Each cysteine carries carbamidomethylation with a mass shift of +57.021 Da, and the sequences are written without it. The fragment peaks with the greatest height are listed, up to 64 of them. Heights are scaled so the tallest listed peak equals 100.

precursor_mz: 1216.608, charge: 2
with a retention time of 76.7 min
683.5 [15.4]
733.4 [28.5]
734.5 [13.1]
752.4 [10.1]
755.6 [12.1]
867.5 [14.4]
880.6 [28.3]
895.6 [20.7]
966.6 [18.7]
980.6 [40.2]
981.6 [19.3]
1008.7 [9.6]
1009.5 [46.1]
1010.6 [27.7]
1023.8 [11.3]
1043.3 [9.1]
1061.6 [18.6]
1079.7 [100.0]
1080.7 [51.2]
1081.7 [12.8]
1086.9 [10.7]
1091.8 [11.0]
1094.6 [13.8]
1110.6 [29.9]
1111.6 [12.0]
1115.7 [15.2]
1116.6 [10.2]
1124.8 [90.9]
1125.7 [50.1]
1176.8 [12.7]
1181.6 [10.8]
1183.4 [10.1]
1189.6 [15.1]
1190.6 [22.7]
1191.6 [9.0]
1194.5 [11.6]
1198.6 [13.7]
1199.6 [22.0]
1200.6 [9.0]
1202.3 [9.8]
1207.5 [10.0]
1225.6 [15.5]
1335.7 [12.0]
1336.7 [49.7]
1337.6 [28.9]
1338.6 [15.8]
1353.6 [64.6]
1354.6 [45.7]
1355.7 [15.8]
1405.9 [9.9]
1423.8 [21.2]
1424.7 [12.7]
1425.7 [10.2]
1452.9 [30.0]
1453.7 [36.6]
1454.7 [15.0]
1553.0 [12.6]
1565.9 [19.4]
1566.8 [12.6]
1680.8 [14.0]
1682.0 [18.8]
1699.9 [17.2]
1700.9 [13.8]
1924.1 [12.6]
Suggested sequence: LAPEVLEDLVQN(deam)TEFSEQELK
Est. probability: 90%
Other contenders: n/a
Bond coverage: 10 of 20 | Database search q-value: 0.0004 | From protein: Hippocalcin-like protein 4 (Hpcal4, Q8BGZ1) | Position in protein: 8-28 | Species: Mus musculus | Order not shown by the fragments: L1-A2, P3-E7, S16-K21
Ion assignments: {"y6": 733.4, "b7": 752.4, "b8": 867.5, "y7": 880.6, "b9": 980.6, "b9 isotope": 981.6, "y8": 1009.5, "y8 isotope": 1010.6, "b10-H2O": 1061.6, "b10": 1079.7, "b10 isotope": 1080.7, "y9": 1110.6, "y9 isotope": 1111.6, "y19^2+": 1124.8, "y10": 1225.6, "y11-H2O": 1335.7, "y11-NH3": 1336.7, "y11-NH3 isotope": 1337.6, "y11": 1353.6, "y11 isotope": 1354.6, "b13-H2O": 1405.9, "b13": 1423.8, "b13 isotope": 1424.7, "y12": 1452.9, "b14": 1553.0, "y13": 1565.9, "y13 isotope": 1566.8, "y14": 1680.8, "b15-H2O": 1682.0, "b15": 1699.9, "b15 isotope": 1700.9}

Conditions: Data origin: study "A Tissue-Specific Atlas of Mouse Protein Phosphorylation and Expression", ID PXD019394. Sample source (organism): Mus musculus. The protease here was trypsin. Spectra were recorded on LTQ Orbitrap using CID fragmentation. Fragment masses are of low resolution, good to about 0.5 m/z.